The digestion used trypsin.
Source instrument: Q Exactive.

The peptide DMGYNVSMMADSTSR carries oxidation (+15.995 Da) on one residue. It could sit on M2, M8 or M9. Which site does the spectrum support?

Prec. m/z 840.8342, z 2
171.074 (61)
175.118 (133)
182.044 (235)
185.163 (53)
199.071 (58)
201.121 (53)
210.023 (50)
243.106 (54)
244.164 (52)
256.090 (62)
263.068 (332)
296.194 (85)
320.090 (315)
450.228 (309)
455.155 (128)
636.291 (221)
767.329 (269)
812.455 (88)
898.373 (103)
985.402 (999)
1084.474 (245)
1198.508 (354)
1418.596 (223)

M2 is the modified position, so the peptide reads DM(ox)GYNVSMMADSTSR. For b_2 at 263.068, y_9 at 985.402 and y_11 at 1198.508, M2 gives a match and placement on M8 gives none. Ion evidence (b_2 at 263.068, y_9 at 985.402 and y_11 at 1198.508) fits M2, not M9.

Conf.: 0.99
Matched peaks: {"y_9": 985.402, "y_11": 1198.508, "b_2": 263.068, "b_3": 320.090, "y_4": 450.228, "y_7": 767.329, "y_10": 1084.474, "y_13": 1418.596, "y_6": 636.291, "y_1": 175.118, "y_8": 898.373, "b_3-64": 256.090, "b_2-64": 199.071}